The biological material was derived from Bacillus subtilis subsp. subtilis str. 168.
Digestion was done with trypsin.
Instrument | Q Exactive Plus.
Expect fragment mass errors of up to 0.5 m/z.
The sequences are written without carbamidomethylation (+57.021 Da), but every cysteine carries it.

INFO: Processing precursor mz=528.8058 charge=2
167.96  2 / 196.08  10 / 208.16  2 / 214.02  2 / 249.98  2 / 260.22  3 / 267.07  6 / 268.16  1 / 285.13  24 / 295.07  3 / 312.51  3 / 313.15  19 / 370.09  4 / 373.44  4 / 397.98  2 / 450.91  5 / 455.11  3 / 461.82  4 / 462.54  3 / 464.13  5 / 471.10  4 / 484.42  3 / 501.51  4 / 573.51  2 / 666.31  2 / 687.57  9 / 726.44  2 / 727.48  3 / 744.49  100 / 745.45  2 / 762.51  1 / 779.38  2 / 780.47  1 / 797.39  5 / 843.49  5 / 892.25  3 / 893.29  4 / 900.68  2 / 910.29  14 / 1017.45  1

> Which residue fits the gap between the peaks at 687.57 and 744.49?
For a gap of 56.92, the match is glycine (G), with residue mass 57.02.

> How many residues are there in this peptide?
The peptide is 10 residues long.

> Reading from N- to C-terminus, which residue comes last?
K, lysine.

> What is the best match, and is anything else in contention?
(+42.01)-NGVGNSILIK
Posterior probability: 0.85
Other contenders: something unlisted (0.15)

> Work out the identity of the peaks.
b2-H2O: 196.08
y2: 260.22
a3: 285.13
b3-H2O: 295.07
b3: 313.15
b4: 370.09
y9²⁺: 450.91
b5: 484.42
y5: 573.51
b7-H2O: 666.31
y6: 687.57
y7-H2O: 726.44
y7-NH3: 727.48
y7: 744.49
y7 M+1: 745.45
b8-H2O: 779.38
b8: 797.39
y8: 843.49
b9: 910.29

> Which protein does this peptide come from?
Enolase (eno, P37869), residues 330 to 339.